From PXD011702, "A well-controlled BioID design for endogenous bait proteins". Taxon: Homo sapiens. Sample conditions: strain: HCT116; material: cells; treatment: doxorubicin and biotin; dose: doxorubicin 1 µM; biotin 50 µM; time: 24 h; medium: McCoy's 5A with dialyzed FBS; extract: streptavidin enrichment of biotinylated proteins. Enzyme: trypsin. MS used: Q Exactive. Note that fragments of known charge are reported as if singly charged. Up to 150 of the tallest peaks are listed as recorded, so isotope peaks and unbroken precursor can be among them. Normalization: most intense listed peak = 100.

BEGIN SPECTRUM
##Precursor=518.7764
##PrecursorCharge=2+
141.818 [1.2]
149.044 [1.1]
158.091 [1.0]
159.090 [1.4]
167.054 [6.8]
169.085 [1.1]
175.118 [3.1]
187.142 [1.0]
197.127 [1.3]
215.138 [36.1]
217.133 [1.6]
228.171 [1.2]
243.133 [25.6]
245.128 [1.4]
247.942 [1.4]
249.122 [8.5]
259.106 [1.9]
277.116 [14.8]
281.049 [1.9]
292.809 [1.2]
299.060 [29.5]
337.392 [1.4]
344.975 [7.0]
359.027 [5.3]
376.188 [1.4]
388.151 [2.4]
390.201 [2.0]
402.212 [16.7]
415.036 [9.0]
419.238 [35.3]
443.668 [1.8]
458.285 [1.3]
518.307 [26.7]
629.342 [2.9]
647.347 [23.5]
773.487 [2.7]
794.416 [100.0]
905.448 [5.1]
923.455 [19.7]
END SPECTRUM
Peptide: LEFEVPFR
Chance of being right: 99%
Next best: none
Chemical formula: C50H73N11O13
Calculated mass: 1035.5389 Da
From protein: FACT complex subunit SPT16 (SUPT16H, Q9Y5B9)
Position in protein: 795-802
Species: Homo sapiens
Observed mass: 1035.538 Da
Order not fixed by the main ion series: E4-V5, P6-F7
Fragment ions: 158.091 [y1-NH3], 175.118 [y1], 197.127 [VP internal], 215.138 [a2], 217.133 [PF-CO internal], 243.133 [b2], 245.128 [PF internal], 249.122 [EF-CO internal], 259.106 [EF-H2O internal], 277.116 [EF internal], 376.188 [FEV internal], 390.201 [b3], 402.212 [y3-NH3], 419.238 [y3], 629.342 [y5-H2O], 647.347 [y5], 794.416 [y6], 905.448 [y7-H2O], 923.455 [y7]